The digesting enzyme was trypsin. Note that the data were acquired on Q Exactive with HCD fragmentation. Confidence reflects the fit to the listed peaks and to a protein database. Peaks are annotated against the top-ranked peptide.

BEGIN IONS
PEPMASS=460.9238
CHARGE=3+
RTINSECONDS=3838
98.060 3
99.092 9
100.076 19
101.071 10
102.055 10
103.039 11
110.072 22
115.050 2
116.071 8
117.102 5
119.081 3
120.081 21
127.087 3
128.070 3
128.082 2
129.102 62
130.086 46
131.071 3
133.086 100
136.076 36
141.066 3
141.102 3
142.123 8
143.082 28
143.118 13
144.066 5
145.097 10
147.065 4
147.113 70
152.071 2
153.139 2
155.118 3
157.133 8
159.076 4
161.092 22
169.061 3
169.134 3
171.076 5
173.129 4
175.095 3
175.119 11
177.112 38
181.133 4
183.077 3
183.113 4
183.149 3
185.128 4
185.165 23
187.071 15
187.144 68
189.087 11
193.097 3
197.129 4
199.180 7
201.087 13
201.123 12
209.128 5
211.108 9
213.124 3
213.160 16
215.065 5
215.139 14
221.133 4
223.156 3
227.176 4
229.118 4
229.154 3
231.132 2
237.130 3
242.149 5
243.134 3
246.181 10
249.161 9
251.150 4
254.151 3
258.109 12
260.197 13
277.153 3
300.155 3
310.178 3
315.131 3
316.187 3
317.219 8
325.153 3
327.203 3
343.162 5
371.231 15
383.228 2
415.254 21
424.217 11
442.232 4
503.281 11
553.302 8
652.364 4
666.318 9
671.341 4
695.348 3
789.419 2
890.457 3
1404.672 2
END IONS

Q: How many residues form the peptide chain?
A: 12 residues.

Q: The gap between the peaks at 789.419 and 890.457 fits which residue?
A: The gap equals 101.038 and corresponds to threonine (T), which has a residue mass of 101.048.

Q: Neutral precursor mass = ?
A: 1379.750 Da, calculated as (m/z − 1.00728) × 3.

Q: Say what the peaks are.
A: 110.072 is imm(H), 129.102 is y1-H2O, 130.086 is y1-NH3, 136.076 is imm(Y), 147.113 is y1, 187.144 is a2, 197.129 is b2-H2O, 215.139 is b2, 277.153 is y5++, 310.178 is y2, 553.302 is y5, 652.364 is y6, 789.419 is y7, 890.457 is y8

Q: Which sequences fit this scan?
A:
  TLIYTHVTAAYK (99%)

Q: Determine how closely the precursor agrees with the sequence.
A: theoretical_mz=460.9222; error=+3.4 ppm.

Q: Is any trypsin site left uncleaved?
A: Missed sites: 0.

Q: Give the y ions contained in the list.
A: y1, y2, y5, y6, y7 and y8.

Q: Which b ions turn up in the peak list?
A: b2.